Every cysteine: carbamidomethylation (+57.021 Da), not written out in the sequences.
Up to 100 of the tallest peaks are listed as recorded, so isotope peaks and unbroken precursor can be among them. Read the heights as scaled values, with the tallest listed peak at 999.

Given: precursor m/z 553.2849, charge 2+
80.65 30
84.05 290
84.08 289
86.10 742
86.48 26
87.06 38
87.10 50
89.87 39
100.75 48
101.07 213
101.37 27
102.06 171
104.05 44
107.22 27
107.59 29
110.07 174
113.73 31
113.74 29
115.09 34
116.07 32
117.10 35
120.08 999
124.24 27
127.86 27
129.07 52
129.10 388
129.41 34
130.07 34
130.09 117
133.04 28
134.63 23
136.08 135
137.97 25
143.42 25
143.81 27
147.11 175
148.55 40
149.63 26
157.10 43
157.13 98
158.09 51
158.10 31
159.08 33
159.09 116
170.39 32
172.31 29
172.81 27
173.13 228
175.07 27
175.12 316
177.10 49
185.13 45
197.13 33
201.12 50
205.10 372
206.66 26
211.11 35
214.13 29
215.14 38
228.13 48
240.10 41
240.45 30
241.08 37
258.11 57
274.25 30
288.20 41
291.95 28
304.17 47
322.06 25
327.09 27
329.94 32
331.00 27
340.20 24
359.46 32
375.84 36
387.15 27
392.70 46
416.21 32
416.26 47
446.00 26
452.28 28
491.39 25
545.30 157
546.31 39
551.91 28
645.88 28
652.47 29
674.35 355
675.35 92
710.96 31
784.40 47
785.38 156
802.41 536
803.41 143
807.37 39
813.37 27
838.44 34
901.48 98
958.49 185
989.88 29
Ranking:
  FGVQEEQLR - firm
Calculated monoisotopic mass: 1104.5564 Da
Matched intensity: 64%
Bonds covered: 8 of 8
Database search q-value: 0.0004
Measured neutral mass: 1104.555 Da
What each peak is: 175.12 is y1; 288.20 is y2; 416.26 is y3; 545.30 is y4; 674.35 is y5; 802.41 is y6; 901.48 is y7; 958.49 is y8; 205.10 is b2; 304.17 is b3; 158.09 is y1-NH3; 784.40 is y6-H2O; 785.38 is y6-NH3; 392.70 is y6-H2O 2+; 177.10 is a2; 129.10 is int(GV-CO); 157.10 is int(GV); 228.13 is int(VQ); 240.10 is int(QE-H2O); 258.11 is int(QE); 387.15 is int(QEE); 84.05 is immonium E-H2O; 86.10 is immonium L/I; 101.07 is immonium Q; 102.06 is immonium E; 120.08 is immonium F; 87.10 is immonium L/I isotope; 546.31 is y4 isotope; 675.35 is y5 isotope; 803.41 is y6 isotope

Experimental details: Digestion was done with trypsin. The measurements were made on Q Exactive.